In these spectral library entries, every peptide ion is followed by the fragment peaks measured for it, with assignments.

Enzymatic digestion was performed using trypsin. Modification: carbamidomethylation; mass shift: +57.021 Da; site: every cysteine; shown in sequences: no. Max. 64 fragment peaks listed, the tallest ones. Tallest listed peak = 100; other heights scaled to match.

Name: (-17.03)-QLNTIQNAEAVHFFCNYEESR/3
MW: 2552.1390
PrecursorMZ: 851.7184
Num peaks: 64
213.161 47
262.156 10 y_2
297.129 9
326.243 47
339.167 19 b_3
386.192 16
395.189 12
396.178 12
411.331 10
413.202 9
422.208 58 b_4-H2O
423.190 20 b_4-NH3
440.216 33 b_4
442.227 9
443.215 12
485.265 10
497.224 9
507.290 14
508.282 20
520.223 12
532.304 15
535.291 22 b_5-H2O
553.313 9
554.299 17
584.311 9
589.329 38
598.342 12
622.385 11
667.375 12
676.360 58
679.396 15
697.420 19
785.306 11
797.365 12
799.430 79
810.510 13
839.425 84
866.439 16 b_8
879.518 39
897.526 16
912.529 14
936.427 10
954.446 73
957.376 17 y_7
992.616 12
1054.595 10
1101.514 100
1102.533 23
1104.459 18 y_8
1212.562 9 y_20-H2O(2+)
1230.563 19
1251.506 30 y_9
1287.571 84
1358.605 46
1388.559 36 y_10
1388.582 10
1543.693 26
1558.638 13
1758.721 12 y_14
1872.752 10
1982.859 10 y_16-H2O
1983.821 16 y_16-NH3
2000.839 45 y_16
2113.952 12 y_17
Posterior probability: 0.99

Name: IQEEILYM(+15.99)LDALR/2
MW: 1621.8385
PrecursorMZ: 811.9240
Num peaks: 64
159.092 5
195.091 7
215.127 3
219.109 3
225.120 3 b_2-NH3
242.149 8 b_2
348.160 4
358.155 6
359.230 5
371.191 4 b_3
372.181 3
388.192 3
416.196 3
422.204 4
428.215 4
440.218 3 y_7-H2O(2+)
462.258 3
485.238 6
500.237 11 b_4
501.250 3
513.226 5
526.201 3
530.253 3
598.314 4
609.940 8
625.323 6
626.282 8
643.332 8
727.378 3
734.382 7 y_6
769.281 4
833.434 8
854.405 8
882.417 4
897.452 18 y_7
937.424 10
946.522 5
955.470 6
963.487 4
981.447 100
987.443 6
987.966 4
1010.531 14 y_8
1013.592 3
1014.583 10
1024.476 3
1054.521 3
1094.533 7
1109.016 3
1124.578 3
1170.535 3
1188.662 3 y_10-CH4SO
1208.588 13
1219.545 4
1252.658 3 y_10
1253.666 8
1299.687 2
1318.679 6
1381.691 10 y_11
1382.691 20
1430.466 3
1486.463 13
1623.528 36
1874.792 8
Posterior probability: 0.99

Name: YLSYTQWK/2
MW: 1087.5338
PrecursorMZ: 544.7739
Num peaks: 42
120.083 1
136.079 15
137.074 2
147.115 2 y_1
159.102 2
204.139 1
223.106 2
229.115 1
237.127 1
249.163 34 a_2
260.199 5
277.158 19 b_2
286.142 7
333.190 7 y_2
334.158 4
364.184 3 b_3
399.209 3
443.224 3
444.232 3 y_3-NH3
461.240 3
480.214 3
509.931 2
562.300 9 y_4
573.331 3
648.289 2
666.288 2
670.381 1
687.404 1
714.375 1
725.360 10 y_5
726.373 1
774.434 3
794.384 4 y_6-H2O
795.357 2 y_6-NH3
796.394 1
812.393 100 y_6
844.455 1
907.419 1
908.467 1 y_7-NH3
917.474 1
925.477 11 y_7
1070.539 7
Posterior probability: 0.99

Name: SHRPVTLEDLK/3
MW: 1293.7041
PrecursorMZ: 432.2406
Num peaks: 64
129.102 14 y_1-H2O
130.089 6 y_1-NH3
141.105 7
147.112 19 y_1
175.120 6
201.129 6
215.139 28
225.100 14 b_2
227.068 7
232.117 7
243.145 9
249.134 6
260.199 90 y_2
272.173 15
275.169 9
293.159 7
294.165 14
300.174 21 y_5-H2O(2+)
302.117 9
319.150 8
330.689 7 b_6-H2O(2+)
339.698 8
364.198 9
373.213 8
374.221 15
381.204 18 b_3
382.224 9
396.234 7 b_7(2+)
411.252 29
461.257 7
474.754 7
486.256 9 y_4-H2O
488.274 7
489.276 8
504.270 9 y_4
509.252 7 b_9-H2O(2+)
524.335 18
549.347 12
565.328 14
577.327 23 b_5
585.309 14
586.314 21
587.325 5
617.369 9
621.383 100
633.287 14
650.322 11
651.334 24
655.319 9
660.354 18 b_6-H2O
662.342 6
678.355 42 b_6
694.366 6
718.407 14 y_6
750.380 10
763.456 9
764.350 19
791.448 9 b_7
811.445 16
845.479 12
948.501 5
1035.514 17
1035.525 57 b_9
1070.606 7 y_9
Posterior probability: 0.99

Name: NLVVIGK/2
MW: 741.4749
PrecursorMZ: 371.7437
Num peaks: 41
143.112 1
147.109 2
155.115 7
171.146 1
183.109 2
199.142 2
200.138 35 a_2
228.135 16 b_2
246.156 4
256.087 1
256.165 6
260.201 2
267.003 2
268.002 3
272.150 1
282.184 2
317.220 14 y_3
327.207 3 b_3
341.256 5
350.852 8
356.070 11
359.239 9
365.142 1
366.514 1
369.253 2 VVIG internal
375.146 1
393.150 3
416.285 19 y_4
457.149 2
478.217 1
480.316 2
484.257 2
489.229 1
506.239 2
513.666 1
515.355 100 y_5
545.316 7
628.443 5 y_6
628.456 2
658.392 1
697.464 4
Posterior probability: 0.95

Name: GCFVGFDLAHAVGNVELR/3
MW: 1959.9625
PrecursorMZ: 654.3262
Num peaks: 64
120.083 24 F immonium
127.088 9
159.100 9
173.093 6
175.120 12 y_1
185.170 9
186.177 6
190.073 9
201.029 18
218.059 61 b_2
219.158 18
259.126 9
260.122 15
274.125 34
280.123 18
288.206 15 y_2
289.213 9
320.133 27
333.180 9
365.130 39 b_3
383.176 9
401.186 15
419.180 9
443.249 9
447.241 9
448.265 9
487.247 9
498.291 12
509.256 12
572.236 9
595.303 13
613.319 9 y_5-NH3
650.283 12 b_6-H2O
687.377 32 y_6
696.365 14
712.341 12
713.409 18
749.387 69 y_14(2+)
749.893 100 y_14(2+)+i
786.428 61
799.425 9
811.399 12
857.477 56 y_8
858.453 41
872.954 53
909.481 12
977.510 9 y_9-NH3
994.538 79 y_9
1009.559 9
1058.543 9
1065.582 16 y_10
1082.611 6
1153.603 12
1178.695 6
1179.682 12
1187.563 6
1195.507 6
1210.575 6
1293.701 10 y_12
1366.599 6
1463.693 6
1497.750 6
1596.840 38 y_15
1743.912 83 y_16
Posterior probability: 0.99